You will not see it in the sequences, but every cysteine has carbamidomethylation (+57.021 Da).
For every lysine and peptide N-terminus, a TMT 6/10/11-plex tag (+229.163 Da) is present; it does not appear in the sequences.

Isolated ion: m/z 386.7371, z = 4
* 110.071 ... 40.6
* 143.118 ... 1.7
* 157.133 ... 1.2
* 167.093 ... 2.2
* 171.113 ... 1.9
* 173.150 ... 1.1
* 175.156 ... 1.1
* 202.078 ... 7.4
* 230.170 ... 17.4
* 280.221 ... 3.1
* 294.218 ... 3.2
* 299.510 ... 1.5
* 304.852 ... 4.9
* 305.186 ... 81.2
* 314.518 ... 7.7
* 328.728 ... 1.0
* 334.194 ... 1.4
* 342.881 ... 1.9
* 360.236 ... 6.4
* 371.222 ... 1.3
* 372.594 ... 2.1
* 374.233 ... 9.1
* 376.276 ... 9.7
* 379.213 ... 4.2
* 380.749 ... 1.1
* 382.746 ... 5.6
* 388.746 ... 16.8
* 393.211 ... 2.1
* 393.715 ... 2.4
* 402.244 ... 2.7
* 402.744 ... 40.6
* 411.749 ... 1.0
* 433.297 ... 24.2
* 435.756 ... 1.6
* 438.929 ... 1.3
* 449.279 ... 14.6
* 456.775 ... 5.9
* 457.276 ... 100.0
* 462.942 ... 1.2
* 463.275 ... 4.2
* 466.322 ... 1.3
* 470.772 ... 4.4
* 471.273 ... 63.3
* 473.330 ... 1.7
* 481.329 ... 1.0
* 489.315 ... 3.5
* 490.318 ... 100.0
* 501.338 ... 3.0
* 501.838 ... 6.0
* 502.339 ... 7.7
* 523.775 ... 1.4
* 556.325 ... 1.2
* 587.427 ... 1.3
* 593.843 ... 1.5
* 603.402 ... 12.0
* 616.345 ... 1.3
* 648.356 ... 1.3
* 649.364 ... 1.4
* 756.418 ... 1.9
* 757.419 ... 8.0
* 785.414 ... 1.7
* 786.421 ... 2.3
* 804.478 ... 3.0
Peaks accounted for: y1+ +K (376.276); y2+ +G (433.297); y3+ +G (490.318); y4+ +L (603.402); b1+ +K (587.427); b1++ (294.218); b2++ +C (374.233); b3+ +G (804.478); b3++ (402.744); b4++ +H (471.273); b4+++ (314.518); b6++ +LG (556.325); b6+++ (371.222); internal LG-CO (143.118); internal LG (171.113); H immonium (110.071); cleaved tag (230.170)
First choice: KCGHLGGK (very high, 98%)
Mods: only the fixed ones
Precursor error: -5.2 ppm
Neutral mass: 1542.919 Da

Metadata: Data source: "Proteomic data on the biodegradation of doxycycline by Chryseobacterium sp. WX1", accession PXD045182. The material is from Chryseobacterium sp. P567. Cleaved with trypsin. MS/MS on Orbitrap Exploris 480, fragmentation by HCD.